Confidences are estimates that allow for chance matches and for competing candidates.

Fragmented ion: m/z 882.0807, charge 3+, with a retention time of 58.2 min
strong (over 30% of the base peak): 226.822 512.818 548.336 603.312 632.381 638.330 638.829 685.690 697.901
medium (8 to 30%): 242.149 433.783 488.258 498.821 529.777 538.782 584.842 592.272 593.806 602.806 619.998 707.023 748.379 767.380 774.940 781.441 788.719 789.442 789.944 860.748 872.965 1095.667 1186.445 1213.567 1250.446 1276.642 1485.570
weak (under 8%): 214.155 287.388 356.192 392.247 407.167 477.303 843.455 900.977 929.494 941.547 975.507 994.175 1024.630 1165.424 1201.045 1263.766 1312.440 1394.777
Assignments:
1250.446 → y13
433.783 → b2(2+) +(tmtpro)-K(tmtpro)E
477.303 → b3(2+) +S
1024.630 → b4 +A
512.818 → b4(2+)
1095.667 → b5 +A
548.336 → b5(2+)
1263.766 → b7 +PA
632.381 → b7(2+)
697.901 → b8(2+) +M
774.940 → b10(2+) +PG
900.977 → b12(2+) +HD
929.494 → b13(2+) +G
1186.445 → y13-CH4SO
1485.570 → y16-CH4SO
860.748 → p-CH4SO(3+)
407.167 → internal PGHD
First choice: (tmtpro)-K(tmtpro)ESAAPAMPGHDGMGGMGGM(ox)M
Estimated probability: 35%
Competing matches: (tmtpro)-K(tmtpro)ESAAPAMPGHDGMGGM(ox)GGMM (35%); (tmtpro)-K(tmtpro)ESAAPAMPGHDGM(ox)GGMGGMM (25%); (tmtpro)-K(tmtpro)ESAAPAMPGHDGMGGMGGMM(ox) (5%)
The fragments leave the site open.

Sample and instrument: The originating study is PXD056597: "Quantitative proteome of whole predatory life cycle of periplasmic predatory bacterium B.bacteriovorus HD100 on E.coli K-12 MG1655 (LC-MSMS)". Source organism: Bdellovibrio bacteriovorus HD100. Sample conditions: strain: HD100 and K-12 MG1655; material: cell pellet; genotype: wild type; medium: Ca/HEPES buffer. Digestion protease: trypsin. Mass spectrometer: Orbitrap Fusion Lumos.